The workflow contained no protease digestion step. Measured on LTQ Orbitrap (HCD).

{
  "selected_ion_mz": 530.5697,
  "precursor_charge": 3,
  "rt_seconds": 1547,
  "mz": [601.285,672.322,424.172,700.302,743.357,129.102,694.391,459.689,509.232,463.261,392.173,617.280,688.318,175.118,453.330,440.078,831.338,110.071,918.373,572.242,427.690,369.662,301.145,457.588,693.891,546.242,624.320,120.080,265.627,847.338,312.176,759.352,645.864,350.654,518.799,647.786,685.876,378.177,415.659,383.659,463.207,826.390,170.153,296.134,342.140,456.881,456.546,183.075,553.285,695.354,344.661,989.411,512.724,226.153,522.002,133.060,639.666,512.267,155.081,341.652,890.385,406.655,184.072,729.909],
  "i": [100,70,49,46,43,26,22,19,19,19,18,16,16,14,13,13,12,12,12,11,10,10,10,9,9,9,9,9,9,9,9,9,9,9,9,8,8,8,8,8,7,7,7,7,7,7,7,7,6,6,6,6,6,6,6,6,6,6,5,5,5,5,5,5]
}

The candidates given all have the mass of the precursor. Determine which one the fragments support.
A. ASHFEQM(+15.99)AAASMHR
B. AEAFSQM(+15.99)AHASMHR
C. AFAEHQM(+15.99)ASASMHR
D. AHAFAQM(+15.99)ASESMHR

A, which is ASHFEQM(+15.99)AAASMHR. Looking at matched b and y ions, we get 18 for A, 7 for B, 10 for C and 3 for D.

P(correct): 85%
Also possible: ASHFEQMAAASM(+15.99)HR, 15%
Annotation for the first candidate: 110.071 imm(H); 120.080 imm(F); 175.118 y1; 265.627 y4(2+); 296.134 b3; 301.145 y5(2+); 312.176 y2; 341.652 b6-18(2+); 342.140 b6-17(2+); 350.654 b6(2+); 415.659 b7-17(2+); 424.172 b7(2+); 459.689 b8(2+); 509.232 p-64(3+); 572.242 b5; 601.285 y5; 647.786 y11(2+); 672.322 y6; 700.302 b6; 743.357 y7; 826.390 y8-64; 847.338 b7; 890.385 y8; 918.373 b8; 989.411 b9